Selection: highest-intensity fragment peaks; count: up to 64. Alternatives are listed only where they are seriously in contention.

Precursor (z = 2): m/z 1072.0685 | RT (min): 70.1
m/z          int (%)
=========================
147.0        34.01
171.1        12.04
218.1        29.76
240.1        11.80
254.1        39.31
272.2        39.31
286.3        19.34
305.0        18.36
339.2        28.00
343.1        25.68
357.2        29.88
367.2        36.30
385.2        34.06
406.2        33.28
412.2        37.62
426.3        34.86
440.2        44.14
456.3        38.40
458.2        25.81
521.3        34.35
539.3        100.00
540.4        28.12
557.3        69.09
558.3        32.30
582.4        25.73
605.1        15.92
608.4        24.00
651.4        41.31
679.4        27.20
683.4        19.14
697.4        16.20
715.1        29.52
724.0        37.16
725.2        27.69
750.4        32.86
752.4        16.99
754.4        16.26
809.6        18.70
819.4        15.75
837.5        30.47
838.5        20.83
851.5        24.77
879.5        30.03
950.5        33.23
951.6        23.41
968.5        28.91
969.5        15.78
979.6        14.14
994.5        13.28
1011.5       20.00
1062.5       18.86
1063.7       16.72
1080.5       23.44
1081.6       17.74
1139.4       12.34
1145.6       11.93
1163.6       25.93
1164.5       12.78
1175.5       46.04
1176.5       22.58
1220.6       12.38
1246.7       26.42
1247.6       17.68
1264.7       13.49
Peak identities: 147.0 = y1 +Q, 218.1 = y2 +A, 305.0 = y3 +S, 406.2 = y4 +T, 608.4 = y6 +TT, 679.4 = y7 +A, 750.4 = y8 +A, 837.5 = y9 +S, 1175.5 = y13, 1246.7 = y14 +A, 171.1 = b2 +AV, 272.2 = b3 +T, 385.2 = b4 +I, 456.3 = b5 +A, 557.3 = b6 +T, 968.5 = b11, 819.4 = y9-18, 254.1 = b3-18, 367.2 = b4-18, 539.3 = b6-18, 879.5 = b10-18, 950.5 = b11-18, 357.2 = a4, 697.4 = a8, 540.4 = b6-18 isotope, 558.3 = b6 isotope, 838.5 = y9 isotope, 951.6 = b11-18 isotope, 969.5 = b11 isotope, 1176.5 = y13 isotope, 1247.6 = y14 isotope
Interpretation: AVTIATPATAAPAAVSAATTTSAQ (99%)
Chemical formula: C91H155N25O34 | Monoisotopic mass: 2142.1168 Da | Share of listed intensity explained: 57% | Backbone bonds with an ion: 15 of 23 | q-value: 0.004 | Organism: Mus musculus | Precursor neutral mass: 2142.122 Da | Termini: one end was not made by the enzyme

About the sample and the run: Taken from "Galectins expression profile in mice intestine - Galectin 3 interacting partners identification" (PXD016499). Organism(s): Mus musculus. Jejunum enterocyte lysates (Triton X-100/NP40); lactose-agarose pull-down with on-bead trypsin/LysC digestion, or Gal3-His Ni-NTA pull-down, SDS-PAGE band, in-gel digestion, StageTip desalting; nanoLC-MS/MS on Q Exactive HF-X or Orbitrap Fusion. Sample details: strain: C57BL/6; material: jejunum enterocytes. The sample was digested using trypsin. Precursors were fragmented using HCD. The fragment scans are low resolution (about ±0.5 m/z).